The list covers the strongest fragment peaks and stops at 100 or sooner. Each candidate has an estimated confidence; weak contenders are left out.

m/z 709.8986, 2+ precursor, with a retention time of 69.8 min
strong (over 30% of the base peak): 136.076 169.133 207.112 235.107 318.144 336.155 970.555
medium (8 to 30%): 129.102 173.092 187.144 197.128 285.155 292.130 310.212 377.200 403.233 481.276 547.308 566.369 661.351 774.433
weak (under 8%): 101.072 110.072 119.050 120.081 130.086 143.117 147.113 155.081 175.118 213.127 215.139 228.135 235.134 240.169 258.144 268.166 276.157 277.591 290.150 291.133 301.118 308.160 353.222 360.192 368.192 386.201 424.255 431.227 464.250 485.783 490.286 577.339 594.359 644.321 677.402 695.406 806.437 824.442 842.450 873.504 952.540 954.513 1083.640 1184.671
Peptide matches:
1. YATIPVINGLTEK	secure, 99%
Modified residues: none | Share of listed intensity explained: 86% | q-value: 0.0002 | From protein: Ornithine carbamoyltransferase (SAMN04488557_0038, A0A1I7MTH8) | Position in protein: 141-153 | Precursor neutral mass: 1417.783 Da
Annotation: {"147.113": "y1", "276.157": "y2", "377.200": "y3", "490.286": "y4", "547.308": "y5", "661.351": "y6", "774.433": "y7", "873.504": "y8", "970.555": "y9", "485.783": "y9²⁺", "1083.640": "y10", "235.107": "b2", "336.155": "b3", "129.102": "y1-H2O", "130.086": "y1-NH3", "258.144": "y2-H2O", "644.321": "y6-NH3", "952.540": "y9-H2O", "318.144": "b3-H2O", "431.227": "b4-H2O", "207.112": "a2", "308.160": "a3", "155.081": "int. AT-H2O", "169.133": "int. PV-CO", "173.092": "int. AT", "187.144": "int. TI-CO", "197.128": "int. PV", "215.139": "int. TI", "228.135": "int. IN", "285.155": "int. ING", "310.212": "int. IPV", "386.201": "int. NGLT", "424.255": "int. PVIN", "481.276": "int. PVING", "594.359": "int. PVINGL", "136.076": "immonium Y"}

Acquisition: Biological source: Hyphomicrobium sp. MC8b. Cleavage enzyme: trypsin. Measurements were performed with Q Exactive HF as the instrument.